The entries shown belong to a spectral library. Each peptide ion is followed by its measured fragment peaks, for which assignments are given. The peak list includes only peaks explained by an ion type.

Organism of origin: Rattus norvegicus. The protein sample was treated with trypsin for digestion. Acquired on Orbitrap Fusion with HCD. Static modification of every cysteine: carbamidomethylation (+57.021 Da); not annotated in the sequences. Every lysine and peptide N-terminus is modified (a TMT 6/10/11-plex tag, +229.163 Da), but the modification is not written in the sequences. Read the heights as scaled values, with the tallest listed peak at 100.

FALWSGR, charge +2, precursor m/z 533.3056
120.081	18	F immonium
158.092	31	y1-NH3
159.092	54	W immonium
175.119	47	y1
215.114	13	y2-NH3
230.170	100	tag ion
302.146	20	y3-NH3
319.173	10	y3
349.244	21	a1
377.240	46	b1
420.282	12	a2
448.277	75	b2
488.225	15	y4-NH3
505.252	16	y4
524.306	19	parent-H2O++
561.361	93	b3
618.337	15	y5
689.373	39	y6
719.445	12	a4
747.441	24	b4
834.471	11	b5
How sure: confident

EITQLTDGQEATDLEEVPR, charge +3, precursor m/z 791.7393
158.092	7	y1-NH3
175.119	30	y1
217.082	10	int. TD
230.171	100	tag ion
243.135	7	int. LE
255.146	16	y2-NH3
272.172	29	y2
331.219	10	a1
358.162	7	int. DLE
359.214	25	b1
371.241	12	y3
472.299	24	b2
500.284	11	y4
545.351	8	a3
555.337	12	b3-H2O
573.347	21	b3
629.326	7	y5
673.412	9	a4
683.393	8	b4-H2O
701.406	45	b4
742.411	17	y6
814.490	18	b5
857.438	9	y7
1029.522	7	y9
How sure: confident

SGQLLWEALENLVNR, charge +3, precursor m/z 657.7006
159.092	68	W immonium
175.119	15	y1
230.170	6	tag ion
243.134	4	int. LE
244.093	5	int. EN
272.136	11	y2-NH3
289.162	12	y2
316.130	10	int. WE
357.178	9	int. LEN
374.225	6	b2
387.167	5	int. WEA
388.231	13	y3
474.288	14	a3
501.315	7	y4
502.283	78	b3
587.373	25	a4
615.366	100	b4
700.457	12	a5
726.390	4	y6-H2O
728.451	81	b5
744.401	25	y6
857.484	19	y7
914.522	11	b6
928.521	28	y8
1039.553	5	y9-H2O
1043.574	8	b7
1057.564	17	y9
1114.610	6	b8
1243.643	10	y10
How sure: confident

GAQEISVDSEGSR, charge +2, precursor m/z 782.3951
158.092	30	y1-NH3
175.119	48	y1
230.170	100	tag ion
245.124	10	y2-NH3
259.197	14	a1
287.191	24	b1
302.146	21	y3-NH3
319.172	43	y3
330.234	25	a2
358.229	32	b2
458.292	18	a3
486.287	35	b3
517.236	11	y5-H2O
518.219	8	y5-NH3
535.247	97	y5
587.335	27	a4
615.330	75	b4
650.273	9	y6
700.419	13	a5
728.414	21	b5
797.436	17	b6-H2O
815.445	23	b6
836.372	9	y8
949.458	17	y9
1029.541	21	b8
1078.499	7	y10
How sure: confident